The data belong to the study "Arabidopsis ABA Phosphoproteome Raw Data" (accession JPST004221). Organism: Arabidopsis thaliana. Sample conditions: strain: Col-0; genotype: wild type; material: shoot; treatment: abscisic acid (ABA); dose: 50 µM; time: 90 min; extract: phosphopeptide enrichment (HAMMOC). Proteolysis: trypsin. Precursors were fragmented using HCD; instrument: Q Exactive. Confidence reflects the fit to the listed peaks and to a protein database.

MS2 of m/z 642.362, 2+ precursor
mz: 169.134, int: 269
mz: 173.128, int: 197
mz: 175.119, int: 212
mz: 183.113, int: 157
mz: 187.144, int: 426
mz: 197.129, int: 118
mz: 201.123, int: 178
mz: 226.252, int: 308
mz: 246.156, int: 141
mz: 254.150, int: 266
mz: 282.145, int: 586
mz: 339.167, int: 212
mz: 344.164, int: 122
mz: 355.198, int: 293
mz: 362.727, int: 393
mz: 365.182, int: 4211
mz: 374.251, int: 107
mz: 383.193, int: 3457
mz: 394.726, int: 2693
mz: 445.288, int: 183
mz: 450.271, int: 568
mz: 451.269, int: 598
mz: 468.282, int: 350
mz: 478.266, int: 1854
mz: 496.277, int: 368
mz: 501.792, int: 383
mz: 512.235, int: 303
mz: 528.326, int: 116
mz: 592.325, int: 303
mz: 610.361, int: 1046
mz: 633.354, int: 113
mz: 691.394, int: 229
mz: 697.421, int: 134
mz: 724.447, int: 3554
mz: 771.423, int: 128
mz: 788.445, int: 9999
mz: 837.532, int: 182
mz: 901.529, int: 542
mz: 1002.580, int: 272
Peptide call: (-17.03)-QAVTIPVM(+15.99)AKAR, 99%
Calculated mass: 1282.7067 Da
Share of listed intensity explained: 95%
Neutral mass: 1282.709 Da
Marked peaks: internal-PV-CO at 169.134 | internal-VT-CO at 173.128 | y1 at 175.119 | internal-VT-H2O at 183.113 | internal-PV at 197.129 | internal-VT at 201.123 | y2 at 246.156 | a3 at 254.150 | b3 at 282.145 | internal-PVM(+15.99) at 344.164 | a4 at 355.198 | y7-CH4SO^2+ at 362.727 | b4-H2O at 365.182 | y3 at 374.251 | b4 at 383.193 | y7^2+ at 394.726 | y4 at 445.288 | y8^2+ at 451.269 | a5 at 468.282 | b5-H2O at 478.266 | b5 at 496.277 | y9^2+ at 501.792 | y5-CH4SO at 528.326 | y5 at 592.325 | prec-CH4SO^2+ at 610.361 | prec-H2O^2+ at 633.354 | y6 at 691.394 | y7-CH4SO at 724.447 | y7-NH3 at 771.423 | y7 at 788.445 | y8-CH4SO at 837.532 | y8 at 901.529 | y9 at 1002.580